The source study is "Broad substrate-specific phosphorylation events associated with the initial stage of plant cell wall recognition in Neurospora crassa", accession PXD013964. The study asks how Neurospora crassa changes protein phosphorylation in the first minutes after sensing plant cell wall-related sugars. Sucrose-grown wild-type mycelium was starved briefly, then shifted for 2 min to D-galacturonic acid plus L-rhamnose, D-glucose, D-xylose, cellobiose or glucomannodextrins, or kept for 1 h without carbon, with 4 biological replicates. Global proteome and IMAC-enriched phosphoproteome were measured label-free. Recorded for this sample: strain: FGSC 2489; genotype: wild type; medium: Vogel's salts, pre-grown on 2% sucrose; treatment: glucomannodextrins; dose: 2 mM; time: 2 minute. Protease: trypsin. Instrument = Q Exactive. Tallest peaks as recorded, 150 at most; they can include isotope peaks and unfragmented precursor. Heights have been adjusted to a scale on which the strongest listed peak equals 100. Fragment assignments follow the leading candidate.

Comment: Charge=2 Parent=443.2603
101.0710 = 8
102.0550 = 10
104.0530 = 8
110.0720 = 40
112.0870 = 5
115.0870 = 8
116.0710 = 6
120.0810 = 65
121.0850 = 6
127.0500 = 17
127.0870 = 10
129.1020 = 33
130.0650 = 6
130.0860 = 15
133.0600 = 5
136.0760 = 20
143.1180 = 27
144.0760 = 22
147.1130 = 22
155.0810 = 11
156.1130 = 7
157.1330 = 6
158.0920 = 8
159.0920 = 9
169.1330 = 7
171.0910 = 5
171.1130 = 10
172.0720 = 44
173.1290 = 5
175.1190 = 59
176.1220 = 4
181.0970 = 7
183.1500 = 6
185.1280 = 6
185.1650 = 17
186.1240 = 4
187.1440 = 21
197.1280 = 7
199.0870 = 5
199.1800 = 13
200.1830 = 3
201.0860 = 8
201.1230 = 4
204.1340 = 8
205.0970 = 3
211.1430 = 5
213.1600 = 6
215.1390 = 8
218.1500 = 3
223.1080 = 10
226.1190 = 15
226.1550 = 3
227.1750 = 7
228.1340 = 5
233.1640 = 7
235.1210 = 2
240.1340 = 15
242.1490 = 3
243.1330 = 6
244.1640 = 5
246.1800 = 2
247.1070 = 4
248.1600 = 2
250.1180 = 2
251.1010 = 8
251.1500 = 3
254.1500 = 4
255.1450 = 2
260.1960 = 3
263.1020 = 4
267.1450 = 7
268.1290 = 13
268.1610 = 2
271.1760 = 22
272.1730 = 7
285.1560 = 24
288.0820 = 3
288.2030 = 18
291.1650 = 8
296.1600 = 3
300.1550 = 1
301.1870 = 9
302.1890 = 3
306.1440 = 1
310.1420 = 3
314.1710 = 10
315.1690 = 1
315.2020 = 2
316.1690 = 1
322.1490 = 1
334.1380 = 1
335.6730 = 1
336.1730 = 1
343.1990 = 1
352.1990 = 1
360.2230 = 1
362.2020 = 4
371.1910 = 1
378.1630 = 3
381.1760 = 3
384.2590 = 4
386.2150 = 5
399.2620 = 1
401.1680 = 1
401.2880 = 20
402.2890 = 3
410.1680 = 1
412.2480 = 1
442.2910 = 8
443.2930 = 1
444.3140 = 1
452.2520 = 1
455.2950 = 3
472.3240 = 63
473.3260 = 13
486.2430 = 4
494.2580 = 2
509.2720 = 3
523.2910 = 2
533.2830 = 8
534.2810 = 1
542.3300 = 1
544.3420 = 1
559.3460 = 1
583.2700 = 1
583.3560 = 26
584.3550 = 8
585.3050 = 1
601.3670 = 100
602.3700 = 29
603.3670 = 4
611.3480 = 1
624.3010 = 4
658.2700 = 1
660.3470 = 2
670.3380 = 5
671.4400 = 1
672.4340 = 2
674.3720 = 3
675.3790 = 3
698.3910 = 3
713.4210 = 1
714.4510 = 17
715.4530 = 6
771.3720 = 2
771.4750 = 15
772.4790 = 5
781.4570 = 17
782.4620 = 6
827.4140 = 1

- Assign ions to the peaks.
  [(175.12, "y1 +R"), (288.20, "y2 +I"), (401.29, "y3 +I"), (472.32, "y4 +A"), (601.37, "y5 +E"), (301.19, "y5²⁺"), (714.45, "y6 +L"), (771.48, "y7 +G"), (172.07, "b2 +NG"), (285.16, "b3 +L"), (158.09, "y1-NH3"), (271.18, "y2-NH3"), (384.26, "y3-NH3"), (455.30, "y4-NH3"), (583.36, "y5-H2O"), (267.15, "b3-H2O"), (268.13, "b3-NH3"), (144.08, "a2"), (143.12, "internal GL-CO"), (157.13, "internal AI-CO"), (171.11, "internal GL"), (185.13, "internal AI"), (199.18, "internal II-CO"), (201.09, "internal EA"), (215.14, "internal LE-CO"), (227.18, "internal II"), (243.13, "internal LE"), (296.16, "internal LEA-H2O"), (300.16, "internal GLE"), (314.17, "internal LEA"), (371.19, "internal GLEA"), (102.06, "imm(E)"), (112.09, "imm(R-NH3)"), (176.12, "y1+i"), (200.18, "internal II-CO+i"), (402.29, "y3+i"), (473.33, "y4+i"), (584.36, "y5-H2O+i"), (602.37, "y5+i"), (715.45, "y6+i"), (772.48, "y7+i")]

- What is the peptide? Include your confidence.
  #1 NGLEAIIR	99%

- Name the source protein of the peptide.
  Serine/threonine-protein phosphatase (ppt-1, Q1K4R9), residues 399 to 406.

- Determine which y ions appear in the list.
  y1, y2, y3, y4, y5, y6 and y7.